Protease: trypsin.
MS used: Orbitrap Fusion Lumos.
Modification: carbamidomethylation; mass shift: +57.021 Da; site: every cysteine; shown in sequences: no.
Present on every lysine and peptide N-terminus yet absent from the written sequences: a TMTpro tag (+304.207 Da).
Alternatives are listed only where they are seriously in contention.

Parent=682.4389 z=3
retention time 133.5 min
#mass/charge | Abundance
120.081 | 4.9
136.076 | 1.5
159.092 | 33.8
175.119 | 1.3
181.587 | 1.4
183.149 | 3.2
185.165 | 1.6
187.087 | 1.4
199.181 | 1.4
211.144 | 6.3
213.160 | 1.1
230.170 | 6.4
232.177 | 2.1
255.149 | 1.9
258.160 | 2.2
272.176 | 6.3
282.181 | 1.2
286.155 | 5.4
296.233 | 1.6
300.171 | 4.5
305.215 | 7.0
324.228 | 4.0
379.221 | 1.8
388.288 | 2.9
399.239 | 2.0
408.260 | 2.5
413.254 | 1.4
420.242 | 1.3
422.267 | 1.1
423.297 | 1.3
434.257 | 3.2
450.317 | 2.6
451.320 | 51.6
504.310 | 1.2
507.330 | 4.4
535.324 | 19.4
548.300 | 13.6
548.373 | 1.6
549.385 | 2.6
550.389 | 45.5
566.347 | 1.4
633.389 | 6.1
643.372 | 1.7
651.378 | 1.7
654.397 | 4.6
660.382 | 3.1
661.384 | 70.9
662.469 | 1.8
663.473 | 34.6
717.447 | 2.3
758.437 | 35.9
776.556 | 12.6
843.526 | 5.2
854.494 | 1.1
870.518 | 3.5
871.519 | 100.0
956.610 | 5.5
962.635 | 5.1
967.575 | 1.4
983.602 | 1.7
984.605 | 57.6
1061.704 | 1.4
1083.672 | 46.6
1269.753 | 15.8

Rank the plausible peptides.
ENLPLIVWLLVK (99%)

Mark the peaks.
159.092 = imm. W | 183.149 = int. LP-CO | 185.165 = int. IV-CO | 211.144 = int. LP | 213.160 = int. IV | 258.160 = int. VW-CO | 272.176 = int. WL-CO | 286.155 = int. VW | 300.171 = int. WL | 305.215 = cleaved tag | 324.228 = int. LPL | 399.239 = int. IVW | 413.254 = int. WLL | 423.297 = int. PLIV | 434.257 = b1 | 451.320 = y1 | 548.300 = b2 | 550.389 = y2 | 633.389 = a3 | 643.372 = b3-H2O | 661.384 = b3 | 663.473 = y3 | 758.437 = b4 | 776.556 = y4 | 843.526 = a5 | 854.494 = b5-NH3 | 871.519 = b5 | 956.610 = a6 | 962.635 = y5 | 967.575 = b6-NH3 | 984.605 = b6 | 1061.704 = y6 | 1083.672 = b7 | 1269.753 = b8

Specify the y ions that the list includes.
y1, y2, y3, y4, y5 and y6.

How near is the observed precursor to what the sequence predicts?
Calculated m/z: 682.4388; error: +0.1 ppm.

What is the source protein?
Dolichol-phosphate mannosyltransferase subunit 1 (Dpm1, O70152), residues 38 to 49.